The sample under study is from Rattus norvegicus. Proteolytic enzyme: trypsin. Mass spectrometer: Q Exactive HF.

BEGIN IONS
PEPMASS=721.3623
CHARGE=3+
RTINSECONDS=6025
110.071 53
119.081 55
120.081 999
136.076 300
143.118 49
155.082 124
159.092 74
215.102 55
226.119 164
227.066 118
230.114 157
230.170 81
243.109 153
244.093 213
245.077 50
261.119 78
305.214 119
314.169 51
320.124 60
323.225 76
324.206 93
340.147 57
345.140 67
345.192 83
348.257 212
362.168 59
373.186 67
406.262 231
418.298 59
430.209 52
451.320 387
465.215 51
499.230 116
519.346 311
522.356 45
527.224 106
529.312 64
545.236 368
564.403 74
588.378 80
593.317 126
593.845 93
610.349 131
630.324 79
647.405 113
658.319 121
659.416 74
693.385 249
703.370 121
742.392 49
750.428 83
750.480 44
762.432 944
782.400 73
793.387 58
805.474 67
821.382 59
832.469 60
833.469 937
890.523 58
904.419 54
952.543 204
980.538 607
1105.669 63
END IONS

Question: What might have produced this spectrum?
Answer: (tmtpro)-TLQDAFPGAFGDLYTQN (confidence 99%)

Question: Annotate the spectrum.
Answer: immonium F = 120.081, immonium Y = 136.076, internal-PG = 155.082, internal-PGA = 226.119, internal-TQ = 230.114, y2-H2O = 243.109, y2-NH3 = 244.093, y2 = 261.119, whole tag = 305.214, internal-FGD = 320.124, y3-NH3 = 345.140, y3 = 362.168, internal-AFPG = 373.186, b1 = 406.262, internal-PGAFG = 430.209, b2 = 519.346, internal-PGAFGD = 545.236, b3 = 647.405, b4 = 762.432, a5 = 805.474, b5 = 833.469, a6 = 952.543, b6 = 980.538

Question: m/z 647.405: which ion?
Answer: Assignment for m/z 647.405: b3, i.e. the first 3 residues (TLQ), charge 1+.

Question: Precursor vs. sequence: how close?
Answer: -0.1 ppm, based on a calculated m/z of 721.3624.

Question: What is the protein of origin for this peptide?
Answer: Glypican-1 (Gpc1, P35053), residues 121 to 137.

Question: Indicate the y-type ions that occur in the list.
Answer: y2 and y3.